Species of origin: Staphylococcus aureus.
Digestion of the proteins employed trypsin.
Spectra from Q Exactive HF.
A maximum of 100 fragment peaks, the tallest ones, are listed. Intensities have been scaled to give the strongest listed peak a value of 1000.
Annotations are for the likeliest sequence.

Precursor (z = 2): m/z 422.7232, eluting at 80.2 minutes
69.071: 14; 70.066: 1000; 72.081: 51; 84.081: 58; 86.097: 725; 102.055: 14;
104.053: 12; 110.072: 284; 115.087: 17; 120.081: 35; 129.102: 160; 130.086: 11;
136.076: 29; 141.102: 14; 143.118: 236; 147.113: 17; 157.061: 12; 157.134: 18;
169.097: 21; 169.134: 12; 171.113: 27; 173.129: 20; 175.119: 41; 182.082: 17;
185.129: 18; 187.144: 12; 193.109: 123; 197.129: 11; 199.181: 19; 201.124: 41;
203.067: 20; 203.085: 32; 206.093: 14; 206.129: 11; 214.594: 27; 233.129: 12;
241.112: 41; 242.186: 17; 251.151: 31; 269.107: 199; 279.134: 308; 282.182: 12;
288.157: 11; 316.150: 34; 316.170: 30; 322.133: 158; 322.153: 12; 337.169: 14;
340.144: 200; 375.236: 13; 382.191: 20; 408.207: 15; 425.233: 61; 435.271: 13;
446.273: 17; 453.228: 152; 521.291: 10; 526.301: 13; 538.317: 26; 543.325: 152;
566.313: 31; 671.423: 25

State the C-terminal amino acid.
Tyrosine, Y.

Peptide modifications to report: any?
No modifications to list.

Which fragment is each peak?
y1 +Y = 182.082; y2 +P = 279.134; b2 +HM = 269.107; b3 +A = 340.144; b4 +L = 453.228; b5 +L = 566.313; b3-H2O = 322.133; a2 = 241.112; a4 = 425.233; a5 = 538.317; int. AL-CO = 157.134; int. AL = 185.129; int. MA = 203.085; int. MAL = 316.170; immonium P = 70.066; immonium L/I = 86.097; immonium M = 104.053; immonium H = 110.072; immonium Y = 136.076

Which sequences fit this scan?
HMALLPY
Chance of being right: 0.85

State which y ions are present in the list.
y1 and y2.

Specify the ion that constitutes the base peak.
m/z 70.066 represents immonium P, namely the immonium ion of proline.

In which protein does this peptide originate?
Small ribosomal subunit protein bS18 (rpsR, P66467), residues 69 to 75.

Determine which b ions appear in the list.
b2, b3, b4 and b5.